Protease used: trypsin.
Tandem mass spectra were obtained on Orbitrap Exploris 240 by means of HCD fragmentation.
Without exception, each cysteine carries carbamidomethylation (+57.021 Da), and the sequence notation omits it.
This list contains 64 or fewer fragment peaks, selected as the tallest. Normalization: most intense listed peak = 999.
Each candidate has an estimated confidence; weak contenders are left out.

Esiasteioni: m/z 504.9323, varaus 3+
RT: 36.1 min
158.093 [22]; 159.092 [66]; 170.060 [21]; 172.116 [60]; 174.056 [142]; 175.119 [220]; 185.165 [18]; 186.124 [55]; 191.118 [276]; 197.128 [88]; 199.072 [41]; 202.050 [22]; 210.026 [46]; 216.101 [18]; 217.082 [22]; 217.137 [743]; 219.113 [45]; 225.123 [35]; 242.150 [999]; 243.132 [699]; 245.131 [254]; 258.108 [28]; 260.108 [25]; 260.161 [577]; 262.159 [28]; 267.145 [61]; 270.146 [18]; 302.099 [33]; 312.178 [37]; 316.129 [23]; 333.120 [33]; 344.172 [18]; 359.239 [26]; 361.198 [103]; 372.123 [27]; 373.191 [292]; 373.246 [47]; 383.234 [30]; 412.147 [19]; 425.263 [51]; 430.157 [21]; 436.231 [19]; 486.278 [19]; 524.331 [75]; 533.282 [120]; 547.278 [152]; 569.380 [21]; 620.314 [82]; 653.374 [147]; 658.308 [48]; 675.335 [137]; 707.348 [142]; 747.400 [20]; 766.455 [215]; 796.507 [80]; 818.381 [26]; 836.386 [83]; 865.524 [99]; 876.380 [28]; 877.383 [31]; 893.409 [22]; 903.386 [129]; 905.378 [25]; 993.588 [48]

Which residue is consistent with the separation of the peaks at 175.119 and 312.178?
With a residue mass of 137.059, histidine (H) matches the gap of 137.059.

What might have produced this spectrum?
1) AFGDEGAVIEVLHR [almost certain, 99%]

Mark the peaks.
191.12,a2
175.12,y1
766.46,y6
653.37,y5
865.52,y7
524.33,y4
425.26,y3
993.59,y9
219.11,b2
312.18,y2
158.09,y1-17

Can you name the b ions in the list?
b2.